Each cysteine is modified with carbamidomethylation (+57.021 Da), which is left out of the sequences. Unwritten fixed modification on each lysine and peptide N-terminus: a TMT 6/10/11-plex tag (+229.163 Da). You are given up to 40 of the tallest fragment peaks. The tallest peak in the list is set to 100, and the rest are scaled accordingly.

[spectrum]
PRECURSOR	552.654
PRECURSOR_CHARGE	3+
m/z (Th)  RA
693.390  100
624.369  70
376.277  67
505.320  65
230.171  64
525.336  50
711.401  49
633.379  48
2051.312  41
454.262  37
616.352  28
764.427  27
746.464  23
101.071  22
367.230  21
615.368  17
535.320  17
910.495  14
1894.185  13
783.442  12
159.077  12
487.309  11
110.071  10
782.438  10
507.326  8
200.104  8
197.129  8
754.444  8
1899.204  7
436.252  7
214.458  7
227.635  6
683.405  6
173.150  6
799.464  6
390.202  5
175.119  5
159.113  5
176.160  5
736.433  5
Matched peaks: 376.28 y1, 505.32 y2, 633.38 y3, 746.46 y4, 367.23 b1, 454.26 b2, 227.64 b2^2, 624.37 b4, 711.40 b5, 782.44 b6, 910.50 b7, 487.31 y2-H2O, 615.37 y3-H2O, 616.35 y3-NH3, 436.25 b2-H2O, 535.32 b3-H2O, 693.39 b5-H2O, 764.43 b6-H2O, 525.34 a3, 683.41 a5, 754.44 a6, 159.08 internal AS, 200.10 internal AQ, 101.07 Imm-Q, 110.07 Imm-H, 230.17 tag ion
Sequence: HSVASAQLQEK (prob. 99%)
Modified residues: only the fixed ones | Formula: C66[13C]8H124N18[15N]2O22 | Calculated mass: 1654.9408 Da | Cleavages seen: 9 of 10 | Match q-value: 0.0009 | Source protein: Zinc finger CCCH-type with G patch domain-containing protein (ZGPAT, Q8N5A5) | Protein positions: 487-497 | Neutral mass: 1654.940 Da

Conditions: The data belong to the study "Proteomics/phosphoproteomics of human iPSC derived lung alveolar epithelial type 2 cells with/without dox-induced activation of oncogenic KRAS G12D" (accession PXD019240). Taxonomy: Homo sapiens. Recorded for this sample: strain: iPSC line with NKX2-1 GFP and SFTPC tdTomato reporters; material: iPSC-derived alveolar epithelial type 2 cells; genotype: doxycycline-inducible KRAS G12D in AAVS1; extract: whole proteome; tmt mix: doxycycline vs vehicle. Protease: trypsin. Instrument of acquisition: Q Exactive HF-X. Processing: isotope clusters collapsed and converted to charge 1; other peaks left as measured.